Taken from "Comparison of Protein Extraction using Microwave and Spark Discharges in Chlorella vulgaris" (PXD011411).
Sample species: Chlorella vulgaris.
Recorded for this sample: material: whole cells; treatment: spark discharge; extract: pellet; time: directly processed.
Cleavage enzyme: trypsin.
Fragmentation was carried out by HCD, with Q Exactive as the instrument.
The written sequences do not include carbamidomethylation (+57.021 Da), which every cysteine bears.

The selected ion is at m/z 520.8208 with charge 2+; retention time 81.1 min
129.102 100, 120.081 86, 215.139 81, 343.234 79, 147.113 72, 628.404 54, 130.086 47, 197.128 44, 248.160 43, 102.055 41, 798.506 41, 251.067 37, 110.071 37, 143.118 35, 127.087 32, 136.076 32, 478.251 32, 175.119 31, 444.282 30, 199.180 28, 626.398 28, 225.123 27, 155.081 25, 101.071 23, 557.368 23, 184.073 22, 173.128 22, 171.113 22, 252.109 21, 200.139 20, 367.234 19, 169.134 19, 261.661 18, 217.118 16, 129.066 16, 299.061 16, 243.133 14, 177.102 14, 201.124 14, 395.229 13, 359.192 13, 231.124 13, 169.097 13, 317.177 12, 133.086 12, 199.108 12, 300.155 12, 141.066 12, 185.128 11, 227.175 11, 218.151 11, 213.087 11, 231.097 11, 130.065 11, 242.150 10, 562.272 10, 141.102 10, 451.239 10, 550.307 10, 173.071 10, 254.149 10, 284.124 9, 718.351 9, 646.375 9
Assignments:
y(1) +K: 147.11
y(3) +PV: 343.23
y(4) +T: 444.28
y(5) +I: 557.37
y(6) +A: 628.40
y(8) +GL: 798.51
b(2) +EL: 243.13
b(3) +G: 300.16
y(1)-H2O: 129.10
y(1)-NH3: 130.09
b(2)-H2O: 225.12
b(4)-H2O: 395.23
a(1): 102.06
a(2): 215.14
internal GLA: 242.15
Interpretation: ELGLAITPVK (firm)
Calculated monoisotopic mass: 1039.6277 Da | Precursor error: -0.7 ppm | Share of listed intensity explained: 39% | Bonds covered: 7 of 9 | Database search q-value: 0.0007 | Organism: Chlorella vulgaris | Neutral mass: 1039.627 Da | Stretches of unproven order: E1-L2, P8-V9